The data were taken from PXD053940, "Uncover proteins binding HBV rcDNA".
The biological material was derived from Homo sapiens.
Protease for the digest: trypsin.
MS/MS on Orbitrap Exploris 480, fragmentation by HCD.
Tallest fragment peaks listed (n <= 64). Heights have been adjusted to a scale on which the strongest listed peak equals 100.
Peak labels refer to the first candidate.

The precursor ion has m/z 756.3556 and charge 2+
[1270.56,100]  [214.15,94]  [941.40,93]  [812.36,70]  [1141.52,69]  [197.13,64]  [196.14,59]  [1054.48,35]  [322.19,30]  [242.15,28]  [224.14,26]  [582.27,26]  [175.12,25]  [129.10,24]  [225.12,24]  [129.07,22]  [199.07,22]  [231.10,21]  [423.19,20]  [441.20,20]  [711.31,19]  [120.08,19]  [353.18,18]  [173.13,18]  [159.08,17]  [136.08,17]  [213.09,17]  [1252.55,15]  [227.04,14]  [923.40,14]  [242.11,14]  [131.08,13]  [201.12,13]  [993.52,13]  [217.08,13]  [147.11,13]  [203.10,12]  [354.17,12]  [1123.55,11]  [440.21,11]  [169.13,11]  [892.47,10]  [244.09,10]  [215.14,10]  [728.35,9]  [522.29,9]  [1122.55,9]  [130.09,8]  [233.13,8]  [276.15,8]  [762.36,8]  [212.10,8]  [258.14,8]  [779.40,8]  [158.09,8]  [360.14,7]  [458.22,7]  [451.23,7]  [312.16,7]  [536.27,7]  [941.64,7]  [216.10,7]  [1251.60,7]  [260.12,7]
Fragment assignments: 175.12 is y1; 322.19 is y2; 451.23 is y3; 582.27 is y4; 711.31 is y5; 812.36 is y6; 941.40 is y7; 1054.48 is y8; 1141.52 is y9; 1270.56 is y10; 242.15 is b2; 458.22 is b4; 158.09 is y1-NH3; 923.40 is y7-H2O; 1252.55 is y10-H2O; 224.14 is b2-H2O; 225.12 is b2-NH3; 353.18 is b3-H2O; 354.17 is b3-NH3; 440.21 is b4-H2O; 441.20 is b4-NH3; 214.15 is a2; 173.13 is int(SL-CO); 199.07 is int(ES-H2O); 201.12 is int(SL); 203.10 is int(ET-CO); 213.09 is int(ET-H2O); 217.08 is int(ES); 231.10 is int(ET); 360.14 is int(ETE); 120.08 is Imm-F
Match: QIESLETEMEFR - 99%
Monoisotopic mass: 1510.6974 Da
Explained intensity: 66%
Cleavages seen: 10 of 11
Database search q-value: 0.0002
Source protein: Chromosome-associated kinesin KIF4A (KIF4A, O95239)
Position in protein: 819-830
Taxon: Homo sapiens
Observed mass: 1510.697 Da
Stretches of unproven order: Q1-I2